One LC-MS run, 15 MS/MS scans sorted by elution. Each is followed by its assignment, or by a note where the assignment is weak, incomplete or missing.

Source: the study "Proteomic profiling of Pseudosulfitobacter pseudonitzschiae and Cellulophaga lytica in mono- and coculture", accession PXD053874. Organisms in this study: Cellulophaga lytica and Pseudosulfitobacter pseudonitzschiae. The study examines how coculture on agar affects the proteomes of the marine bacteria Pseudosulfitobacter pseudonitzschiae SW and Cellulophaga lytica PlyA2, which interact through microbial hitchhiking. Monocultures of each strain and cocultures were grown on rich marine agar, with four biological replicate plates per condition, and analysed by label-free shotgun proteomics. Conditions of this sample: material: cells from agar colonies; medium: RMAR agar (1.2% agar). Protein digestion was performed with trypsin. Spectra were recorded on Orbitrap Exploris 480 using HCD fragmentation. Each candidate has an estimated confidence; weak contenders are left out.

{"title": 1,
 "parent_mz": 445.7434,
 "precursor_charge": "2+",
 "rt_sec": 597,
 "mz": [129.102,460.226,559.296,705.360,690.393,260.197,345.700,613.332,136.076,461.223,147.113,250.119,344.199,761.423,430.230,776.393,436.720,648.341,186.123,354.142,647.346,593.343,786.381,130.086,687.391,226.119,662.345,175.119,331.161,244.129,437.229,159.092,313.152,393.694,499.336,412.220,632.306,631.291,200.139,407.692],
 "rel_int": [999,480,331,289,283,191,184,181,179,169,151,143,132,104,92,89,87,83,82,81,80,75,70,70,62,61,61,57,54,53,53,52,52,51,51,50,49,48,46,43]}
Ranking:
#1 GKGMAADLK (0.99)
Precursor mass error: +3.5 ppm
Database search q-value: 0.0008
Residues whose order the peaks leave open: G1-K2, M4-D7
Peaks accounted for: y1-H2O 129.102, y7 705.360, y2 260.197, y1 147.113, b6-NH3++ 250.119, y6 648.341, b2 186.123, y1-NH3 130.086, b3-NH3 226.119, parent-NH3++ 437.229, b7 631.291

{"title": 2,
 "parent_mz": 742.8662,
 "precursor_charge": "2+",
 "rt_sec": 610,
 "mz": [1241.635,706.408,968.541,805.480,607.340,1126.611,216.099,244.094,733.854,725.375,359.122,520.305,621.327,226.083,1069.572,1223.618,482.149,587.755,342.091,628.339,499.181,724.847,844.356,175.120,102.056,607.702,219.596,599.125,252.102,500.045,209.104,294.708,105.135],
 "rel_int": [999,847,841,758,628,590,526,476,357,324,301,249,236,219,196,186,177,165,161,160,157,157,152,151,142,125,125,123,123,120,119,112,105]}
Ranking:
#1 NEDGTYVVSGSTKK (0.99)
Precursor mass error: +1.6 ppm
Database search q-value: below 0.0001
Residues whose order the peaks leave open: N1-E2, G10-K14
Peaks accounted for: y12 1241.635, y7 706.408, y9 968.541, y8 805.480, y6 607.340, y11 1126.611, a2 216.099, b2 244.094, parent-H2O++ 733.854, b3 359.122, y5 520.305, y12++ 621.327, b2-H2O 226.083, y10 1069.572, y12-H2O 1223.618, b3-NH3 342.091, b5-H2O 499.181, immonium E 102.056

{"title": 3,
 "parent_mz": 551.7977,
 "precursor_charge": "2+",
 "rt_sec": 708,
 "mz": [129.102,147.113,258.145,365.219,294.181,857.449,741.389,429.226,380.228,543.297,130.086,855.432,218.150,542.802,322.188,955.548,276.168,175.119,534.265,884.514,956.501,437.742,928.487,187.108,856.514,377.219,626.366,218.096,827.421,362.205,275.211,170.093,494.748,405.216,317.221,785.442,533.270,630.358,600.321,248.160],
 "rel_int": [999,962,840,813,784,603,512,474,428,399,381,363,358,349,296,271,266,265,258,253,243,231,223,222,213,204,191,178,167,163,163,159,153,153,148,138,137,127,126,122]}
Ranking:
#1 RLNLEDNTK (0.98)
Precursor mass error: +2.7 ppm
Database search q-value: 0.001
Residues whose order the peaks leave open: R1-E5
Peaks accounted for: y1-H2O 129.102, y1 147.113, b6 741.389, y1-NH3 130.086, b7 855.432, b5 626.366, y3 362.205, y2 248.160

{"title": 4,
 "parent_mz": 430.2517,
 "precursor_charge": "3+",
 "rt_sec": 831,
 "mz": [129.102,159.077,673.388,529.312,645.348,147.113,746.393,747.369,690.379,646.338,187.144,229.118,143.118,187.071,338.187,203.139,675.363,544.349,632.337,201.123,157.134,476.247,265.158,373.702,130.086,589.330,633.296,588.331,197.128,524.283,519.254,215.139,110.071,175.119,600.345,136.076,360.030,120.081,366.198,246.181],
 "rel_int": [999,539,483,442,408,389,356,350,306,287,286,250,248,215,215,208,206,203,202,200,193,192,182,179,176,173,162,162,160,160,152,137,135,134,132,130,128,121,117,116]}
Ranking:
#1 IKGFDKAPSAVR (0.90)
Precursor mass error: +2.6 ppm
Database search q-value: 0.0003
Residues whose order the peaks leave open: G3-K6, P8-V11
Peaks accounted for: y5 529.312, y5++ 265.158, y11++ 588.331, y10++ 524.283, y1 175.119, y6 600.345, immonium F 120.081

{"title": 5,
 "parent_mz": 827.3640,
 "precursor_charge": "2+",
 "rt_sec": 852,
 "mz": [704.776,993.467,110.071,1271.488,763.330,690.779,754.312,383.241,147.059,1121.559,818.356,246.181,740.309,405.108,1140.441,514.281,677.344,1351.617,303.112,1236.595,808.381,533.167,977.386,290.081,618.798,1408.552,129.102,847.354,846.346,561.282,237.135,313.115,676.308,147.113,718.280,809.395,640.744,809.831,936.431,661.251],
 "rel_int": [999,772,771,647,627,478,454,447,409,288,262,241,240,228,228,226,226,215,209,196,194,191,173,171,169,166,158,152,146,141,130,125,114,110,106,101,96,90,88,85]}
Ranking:
#1 GAC[+71.0371]DDKGQMYMHVK (0.90)
Peaks accounted for: b12++ 704.776, y8 993.467, immonium H 110.071, b11 1271.488, y12++ 763.330, b13++ 754.312, y3 383.241, y9 1121.559, parent-H2O++ 818.356, y2 246.181, internal-C[+71.0371]DD 405.108, b10 1140.441, y4 514.281, y5 677.344, y11 1351.617, b3 303.112, y10 1236.595, y6 808.381, b5 533.167, b9 977.386, internal-C[+71.0371]D 290.081, y10++ 618.798, b12 1408.552, y1-H2O 129.102, b8 isotope 847.354, b8 846.346, y9++ 561.282, internal-HV 237.135, y11++ 676.308, y1 147.113, b7 718.280, y7 936.431, b6 661.251

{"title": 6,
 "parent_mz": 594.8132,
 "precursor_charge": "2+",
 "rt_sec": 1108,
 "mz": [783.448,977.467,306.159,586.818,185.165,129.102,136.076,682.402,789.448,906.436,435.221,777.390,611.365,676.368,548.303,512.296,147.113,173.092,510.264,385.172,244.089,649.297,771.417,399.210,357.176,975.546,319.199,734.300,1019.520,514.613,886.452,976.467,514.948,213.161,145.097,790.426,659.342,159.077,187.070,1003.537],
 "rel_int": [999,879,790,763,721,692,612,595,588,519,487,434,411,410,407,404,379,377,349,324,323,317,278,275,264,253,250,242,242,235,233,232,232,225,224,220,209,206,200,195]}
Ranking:
#1 LVGGYFNGHPK (0.60)
Peaks accounted for: a2 185.165, y1-H2O 129.102, immonium Y 136.076, y1 147.113, y9 976.467, b2 213.161

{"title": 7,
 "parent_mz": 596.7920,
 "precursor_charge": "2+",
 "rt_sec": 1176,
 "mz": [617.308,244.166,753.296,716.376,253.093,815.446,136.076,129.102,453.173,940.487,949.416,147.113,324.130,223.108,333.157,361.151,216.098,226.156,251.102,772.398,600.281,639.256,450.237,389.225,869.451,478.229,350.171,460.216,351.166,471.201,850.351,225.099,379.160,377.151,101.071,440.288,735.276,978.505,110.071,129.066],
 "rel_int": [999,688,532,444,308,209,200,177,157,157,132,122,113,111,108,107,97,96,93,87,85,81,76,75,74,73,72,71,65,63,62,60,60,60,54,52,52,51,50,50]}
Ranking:
#1 DHAEWNPVPK (0.99)
Precursor mass error: +1.8 ppm
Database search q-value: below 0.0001
Residues whose order the peaks leave open: D1-H2
Peaks accounted for: y2 244.166, b6 753.296, b2 253.093, y1-H2O 129.102, b4 453.173, y8 940.487, b8 949.416, y1 147.113, b3 324.130, y2-H2O 226.156, b5 639.256, y7 869.451, b7 850.351, a2 225.099, b6++ 377.151, y4 440.288, immonium H 110.071
Probably co-isolated: GASYVVPMNQK [z=2] - b2 129.066, b3 216.098, b4 379.160, b5 478.229, y5 617.308, y6 716.376, y7 815.446, y8 978.505

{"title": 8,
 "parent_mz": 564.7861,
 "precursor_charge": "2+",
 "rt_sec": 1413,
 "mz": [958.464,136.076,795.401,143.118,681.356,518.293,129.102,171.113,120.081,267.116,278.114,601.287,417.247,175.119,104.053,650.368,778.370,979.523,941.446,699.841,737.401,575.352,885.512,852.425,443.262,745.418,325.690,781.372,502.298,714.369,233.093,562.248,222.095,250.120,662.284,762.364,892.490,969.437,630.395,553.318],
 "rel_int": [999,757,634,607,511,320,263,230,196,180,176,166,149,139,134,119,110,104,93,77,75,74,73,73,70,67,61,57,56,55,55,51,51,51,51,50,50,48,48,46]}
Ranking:
#1 AVYNYTLER (0.90)
Precursor mass error: -3.1 ppm
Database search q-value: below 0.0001
Residues whose order the peaks leave open: A1-V2, L7-E8
Peaks accounted for: y7 958.464, immonium Y 136.076, y6 795.401, a2 143.118, y5 681.356, y4 518.293, b2 171.113, internal-YN 278.114, y3 417.247, y1 175.119, y6-NH3 778.370, y7-NH3 941.446, internal-YN-CO 250.120

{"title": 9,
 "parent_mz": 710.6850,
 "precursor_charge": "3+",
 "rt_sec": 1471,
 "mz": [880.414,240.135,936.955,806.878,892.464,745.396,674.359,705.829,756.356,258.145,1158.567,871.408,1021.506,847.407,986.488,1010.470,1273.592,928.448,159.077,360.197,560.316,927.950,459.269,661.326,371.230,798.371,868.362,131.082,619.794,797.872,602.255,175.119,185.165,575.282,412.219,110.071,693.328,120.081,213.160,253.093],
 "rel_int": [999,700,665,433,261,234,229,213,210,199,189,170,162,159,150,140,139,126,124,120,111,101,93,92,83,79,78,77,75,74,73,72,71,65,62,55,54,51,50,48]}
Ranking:
#1 GTVLFTTHDHEFANTVANR (0.99)
Precursor mass error: +1.9 ppm
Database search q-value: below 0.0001
Residues whose order the peaks leave open: G1-T2, A17-N18
Peaks accounted for: y15++ 880.414, b3-H2O 240.135, y16++ 936.955, y14++ 806.878, y8 892.464, y7 745.396, y6 674.359, y12++ 705.829, y13++ 756.356, b3 258.145, y10 1158.567, y15-H2O++ 871.408, y9 1021.506, y17++ 986.488, y11 1273.592, y16-NH3++ 928.448, b2 159.077, y3 360.197, y5 560.316, y16-H2O++ 927.950, y4 459.269, b4 371.230, y14-NH3++ 798.371, a2 131.082, b11++ 619.794, y14-H2O++ 797.872, y1 175.119, internal-VL-CO 185.165, immonium H 110.071, b12++ 693.328, immonium F 120.081, internal-VL 213.160, internal-HD 253.093

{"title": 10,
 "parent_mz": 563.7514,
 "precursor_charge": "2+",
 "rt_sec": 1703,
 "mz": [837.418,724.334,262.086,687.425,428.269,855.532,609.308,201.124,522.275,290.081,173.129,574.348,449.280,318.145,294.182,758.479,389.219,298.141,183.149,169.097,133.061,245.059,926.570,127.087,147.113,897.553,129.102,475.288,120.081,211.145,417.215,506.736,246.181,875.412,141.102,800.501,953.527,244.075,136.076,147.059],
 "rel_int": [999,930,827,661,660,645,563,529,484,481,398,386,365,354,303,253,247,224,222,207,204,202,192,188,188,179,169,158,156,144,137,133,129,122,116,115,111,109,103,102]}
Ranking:
#1 DC[+71.0371]LDSPMFK (0.90)
Peaks accounted for: y7 837.418, y6 724.334, a2 262.086, y5 609.308, y4 522.275, b2 290.081, y2 294.182, y1 147.113, y1-H2O 129.102, immonium F 120.081

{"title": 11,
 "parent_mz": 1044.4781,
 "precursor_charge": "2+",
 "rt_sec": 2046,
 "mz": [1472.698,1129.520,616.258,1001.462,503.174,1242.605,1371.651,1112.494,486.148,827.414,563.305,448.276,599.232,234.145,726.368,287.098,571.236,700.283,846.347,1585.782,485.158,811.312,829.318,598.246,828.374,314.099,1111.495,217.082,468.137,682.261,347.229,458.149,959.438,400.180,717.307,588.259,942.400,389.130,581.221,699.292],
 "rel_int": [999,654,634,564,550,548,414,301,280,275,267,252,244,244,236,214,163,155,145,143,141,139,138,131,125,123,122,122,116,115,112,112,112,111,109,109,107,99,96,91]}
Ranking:
#1 DTDGNITEIQC[+71.0371]TYDTLSK (0.90)
Peaks accounted for: y12 1472.698, y9 1129.520, b6 616.258, y8 1001.462, b5 503.174, y10 1242.605, y11 1371.651, y9-NH3 1112.494, b5-NH3 486.148, y7 827.414, y5 563.305, y4 448.276, b6-NH3 599.232, y2 234.145, y6 726.368, internal-DGN 287.098, b7-NH3 700.283, b8 846.347, y13 1585.782, b5-H2O 485.158, b8-NH3 829.318, b6-H2O 598.246, b3-H2O 314.099, b2 217.082, y3 347.229, b9 959.438, internal-DGNI 400.180, b7 717.307, a6 588.259, b9-NH3 942.400, b4 389.130, b7-H2O 699.292

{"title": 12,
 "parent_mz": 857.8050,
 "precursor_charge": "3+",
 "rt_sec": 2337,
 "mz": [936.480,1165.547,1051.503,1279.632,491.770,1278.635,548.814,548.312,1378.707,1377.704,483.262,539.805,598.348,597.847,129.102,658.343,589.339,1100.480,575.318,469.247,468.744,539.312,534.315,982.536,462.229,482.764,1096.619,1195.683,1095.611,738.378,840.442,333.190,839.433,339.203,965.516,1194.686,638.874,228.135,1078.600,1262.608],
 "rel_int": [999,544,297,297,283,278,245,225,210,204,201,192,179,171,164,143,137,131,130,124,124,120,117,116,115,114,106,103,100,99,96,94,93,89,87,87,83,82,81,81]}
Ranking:
#1 QKTNTPLQALVVLNDPTYIEASR (0.90)
Precursor mass error: +8.8 ppm
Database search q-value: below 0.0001
Residues whose order the peaks leave open: Q1-A9, A21-R23
Peaks accounted for: y8 936.480, y10 1165.547, y9 1051.503, y11 isotope 1279.632, b9++ 491.770, y11 1278.635, b10++ isotope 548.814, b10++ 548.312, y12 isotope 1378.707, y12 1377.704, b9-NH3++ 483.262, b11++ isotope 598.348, b11++ 597.847, b11-NH3++ 589.339, y5 575.318, y8++ isotope 469.247, y8++ 468.744, b10-H2O++ 539.312, b9 982.536, y4 462.229, b9-H2O++ 482.764, b10 isotope 1096.619, b11 isotope 1195.683, b10 1095.611, y6 738.378, y7 isotope 840.442, y3 333.190, y7 839.433, internal-PLQ 339.203, b9-NH3 965.516, b11 1194.686, b12-NH3++ 638.874, internal-LN 228.135, b10-NH3 1078.600

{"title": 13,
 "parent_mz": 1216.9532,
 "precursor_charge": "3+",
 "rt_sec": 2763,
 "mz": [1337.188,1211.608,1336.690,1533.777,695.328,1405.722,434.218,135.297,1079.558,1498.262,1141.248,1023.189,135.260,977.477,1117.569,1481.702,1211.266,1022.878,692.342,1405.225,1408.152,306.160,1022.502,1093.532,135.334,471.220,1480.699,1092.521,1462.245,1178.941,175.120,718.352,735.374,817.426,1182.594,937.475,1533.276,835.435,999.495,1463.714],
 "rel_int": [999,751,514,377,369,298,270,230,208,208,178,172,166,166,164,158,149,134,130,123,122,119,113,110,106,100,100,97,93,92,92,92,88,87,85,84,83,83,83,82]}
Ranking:
#1 DIANGIAANHPEVYQIVLLIDERPEEVTDMQR (0.90)
Precursor mass error: +3.4 ppm
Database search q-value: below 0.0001
Residues whose order the peaks leave open: D1-G5, P11-D21, E22-D29, M30-Q31
Peaks accounted for: y22++ isotope 1337.188, y22++ 1336.690, y11++ 695.328, y23++ isotope 1405.722, y3 434.218, b10 977.477, parent-NH3+++ 1211.266, y23++ 1405.225, b5 471.220, y24++ 1462.245, y1 175.120, y26++ 1533.276

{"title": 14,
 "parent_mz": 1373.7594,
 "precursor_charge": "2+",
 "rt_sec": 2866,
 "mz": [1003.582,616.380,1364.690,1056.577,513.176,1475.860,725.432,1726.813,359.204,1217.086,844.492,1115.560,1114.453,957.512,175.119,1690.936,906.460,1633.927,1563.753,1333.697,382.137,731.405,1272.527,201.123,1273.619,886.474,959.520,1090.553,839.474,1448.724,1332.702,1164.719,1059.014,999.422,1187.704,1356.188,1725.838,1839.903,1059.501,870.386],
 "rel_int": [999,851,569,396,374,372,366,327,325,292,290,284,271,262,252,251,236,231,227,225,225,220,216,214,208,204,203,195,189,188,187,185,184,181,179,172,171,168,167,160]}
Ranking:
#1 MLGKVDELAVTTDSVAIPFVLGETIK (0.60)
Peaks accounted for: y9 1003.582, b10 1056.577, b9 957.512, y16 1690.936, b8 886.474, y11 1187.704
Probably co-isolated: HEDMPFLEDGTPVDIVLNPLGVPSR [z=2] - y1 175.119, y3 359.204, b3 382.137, b4 513.176, y7 725.432, y8 839.474, b7 870.386, b8 999.422, b9 1114.453, y11 1164.719, b11 1272.527, y14 1475.860, y16 1633.927

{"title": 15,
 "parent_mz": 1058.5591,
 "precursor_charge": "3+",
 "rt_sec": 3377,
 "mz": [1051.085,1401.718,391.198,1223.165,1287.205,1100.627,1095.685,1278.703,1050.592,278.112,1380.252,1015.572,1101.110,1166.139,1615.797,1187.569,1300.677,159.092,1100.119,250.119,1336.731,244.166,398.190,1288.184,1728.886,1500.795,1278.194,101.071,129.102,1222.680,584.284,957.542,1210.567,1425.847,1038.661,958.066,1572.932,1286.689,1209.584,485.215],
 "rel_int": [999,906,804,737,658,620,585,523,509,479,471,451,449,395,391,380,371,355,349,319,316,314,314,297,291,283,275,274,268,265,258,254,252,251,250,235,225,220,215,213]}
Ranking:
#1 WTQSVQNMVADGATLFTEVGPGKVLQGLVK (0.90)
Precursor mass error: -1.1 ppm
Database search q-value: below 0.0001
Residues whose order the peaks leave open: W1-V5, Q6-M8, A10-D11, G12-V19, P21-K23, V24-K30
Peaks accounted for: y21++ isotope 1051.085, y22++ isotope 1100.627, y11 1095.685, y21++ 1050.592, immonium W 159.092, y22++ 1100.119, immonium Q 101.071, y1-H2O 129.102, b5-H2O 584.284, y19++ 957.542, y10 1038.661, y25++ 1286.689, b23++ 1209.584, b4-H2O 485.215